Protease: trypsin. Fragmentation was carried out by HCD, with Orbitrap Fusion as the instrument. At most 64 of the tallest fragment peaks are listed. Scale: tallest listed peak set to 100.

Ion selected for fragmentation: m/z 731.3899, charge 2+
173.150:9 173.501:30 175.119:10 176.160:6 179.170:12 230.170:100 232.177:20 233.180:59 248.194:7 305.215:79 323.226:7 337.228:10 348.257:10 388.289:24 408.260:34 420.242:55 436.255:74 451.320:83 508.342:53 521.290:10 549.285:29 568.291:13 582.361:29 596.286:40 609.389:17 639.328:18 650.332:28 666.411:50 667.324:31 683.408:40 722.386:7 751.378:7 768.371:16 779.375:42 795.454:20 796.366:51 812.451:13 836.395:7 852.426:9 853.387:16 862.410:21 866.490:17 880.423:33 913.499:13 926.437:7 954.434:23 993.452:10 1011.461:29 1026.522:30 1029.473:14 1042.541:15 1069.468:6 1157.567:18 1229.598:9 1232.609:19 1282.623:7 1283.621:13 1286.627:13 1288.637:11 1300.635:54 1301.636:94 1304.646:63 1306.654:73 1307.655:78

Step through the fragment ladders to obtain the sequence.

At charge 2+, a precursor m/z of 731.3899 gives a neutral mass of 1460.765 Da.

y ions read from the C-terminal end; the starting point is water plus a proton (19.018):
y1 451.320: +432.302 = K(+304.21)
y2 582.361: +131.041 = M
y3 683.408: +101.047 = T
y4 812.451: +129.043 = E
y5 913.499: +101.048 = T
y6 1042.541: +129.042 = E
Taking the last y ion from MH+ leaves 419.23 = D with the terminal +304.21

b ladder (N-terminus first), start = proton (1.007):
b1 420.242: +419.235 = D with the terminal +304.21
b2 549.285: +129.043 = E
b3 650.332: +101.047 = T
b4 779.375: +129.043 = E
b5 880.423: +101.048 = T
b6 1011.461: +131.038 = M
The gap from the last b ion to the whole peptide (MH+, less water) is 432.30, which corresponds to K(+304.21)

The sequence assigned to this spectrum is (+304.21)-DETETMK(+304.21), and its computed mass is 1460.768 Da.

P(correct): 0.99
Labelled peaks: {"whole tag": 305.215, "b1": 420.242, "y1": 451.320, "a2": 521.290, "b2": 549.285, "y2": 582.361, "b3": 650.332, "y3": 683.408, "parent-H2O²⁺": 722.386, "a4": 751.378, "b4": 779.375, "y4": 812.451, "a5": 852.426, "b5-H2O": 862.410, "b5": 880.423, "y5": 913.499, "b6-H2O": 993.452, "b6": 1011.461, "y6": 1042.541}